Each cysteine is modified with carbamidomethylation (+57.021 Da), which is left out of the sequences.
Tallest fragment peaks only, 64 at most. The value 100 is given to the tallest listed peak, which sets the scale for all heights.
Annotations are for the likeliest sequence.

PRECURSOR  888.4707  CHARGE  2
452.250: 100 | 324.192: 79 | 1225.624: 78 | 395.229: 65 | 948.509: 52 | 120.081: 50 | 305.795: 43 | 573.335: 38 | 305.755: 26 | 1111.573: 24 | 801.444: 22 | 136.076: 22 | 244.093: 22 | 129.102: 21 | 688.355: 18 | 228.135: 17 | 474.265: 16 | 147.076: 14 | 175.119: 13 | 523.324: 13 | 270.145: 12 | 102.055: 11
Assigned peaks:
imm. E	102.055
imm. F	120.081
imm. Y	136.076
y1	175.119
internal VAG	228.135
b3	324.192
b4	395.229
b5	452.250
y4	474.265
y5	573.335
y6	688.355
y7	801.444
y8	948.509
y9	1111.573
y10	1225.624
Top hit: [-17.0265]-QIVAGVNYFLDVELGR, 0.99
Monoisotopic mass: 1774.9254 Da; Matched intensity: 80%; From protein: Cystatin-C (CST3, P01034); Precursor neutral mass: 1774.927 Da

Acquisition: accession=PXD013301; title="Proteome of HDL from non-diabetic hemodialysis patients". Sample: Homo sapiens. HDL isolated from EDTA plasma by stepwise KBr density-gradient ultracentrifugation; reduced, alkylated, trypsin-digested, C18 desalted; nano-RSLC C18 coupled to Q Exactive HF, Top 20 HCD data-dependent acquisition, label-free quantification. The sample: material: HDL from plasma; clinical group: hemodialysis, non-diabetic. Digestion enzyme: trypsin.